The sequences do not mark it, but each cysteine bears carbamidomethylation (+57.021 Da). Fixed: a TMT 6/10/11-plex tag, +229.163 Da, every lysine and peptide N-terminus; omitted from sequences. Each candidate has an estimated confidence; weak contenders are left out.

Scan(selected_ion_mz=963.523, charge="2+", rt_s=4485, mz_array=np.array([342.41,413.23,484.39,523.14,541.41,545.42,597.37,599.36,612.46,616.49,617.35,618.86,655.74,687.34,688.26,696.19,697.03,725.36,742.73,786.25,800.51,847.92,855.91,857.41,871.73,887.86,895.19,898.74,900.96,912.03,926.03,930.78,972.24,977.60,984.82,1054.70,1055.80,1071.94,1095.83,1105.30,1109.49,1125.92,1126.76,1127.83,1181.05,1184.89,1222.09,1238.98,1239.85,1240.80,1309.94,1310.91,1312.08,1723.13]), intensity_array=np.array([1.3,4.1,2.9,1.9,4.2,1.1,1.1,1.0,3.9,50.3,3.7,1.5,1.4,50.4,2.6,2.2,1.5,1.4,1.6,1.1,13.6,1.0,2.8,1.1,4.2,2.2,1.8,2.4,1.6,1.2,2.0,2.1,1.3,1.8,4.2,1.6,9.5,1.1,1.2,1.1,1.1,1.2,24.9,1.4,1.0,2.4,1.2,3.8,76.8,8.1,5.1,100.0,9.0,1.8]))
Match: LQLSALEAALAPDEAQG (confidence 99%)
Calculated mass: 1925.0309 Da
Intensity explained: 84%
Backbone bonds with an ion: 8 of 16
Order not shown by the fragments: L1-A5, P12-A15, Q16-G17
What each peak is: 616.49 y6, 687.34 y7, 800.51 y8, 871.73 y9, 1184.89 y12, 855.91 b6, 984.82 b7, 1055.80 b8, 1126.76 b9, 1239.85 b10, 1310.91 b11, 1723.13 b15, 617.35 y6 iso1, 688.26 y7 iso1, 1127.83 b9 iso1, 1240.80 b10 iso1, 1312.08 b11 iso1

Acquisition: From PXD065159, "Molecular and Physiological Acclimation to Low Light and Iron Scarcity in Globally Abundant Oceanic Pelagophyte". Sample from Pelagomonas calceolata. Sample conditions: strain: CCMP1756; material: cells; medium: Aquil synthetic seawater; mixed conditions: iron replete, deplete and resupply at high and low light, day and night, plus pooled reference; fraction: 10. Proteins were cut into peptides with trypsin. Instrument and fragmentation method: LTQ Orbitrap Velos, CID. Low-resolution MS/MS; allow 0.5 m/z on fragment masses.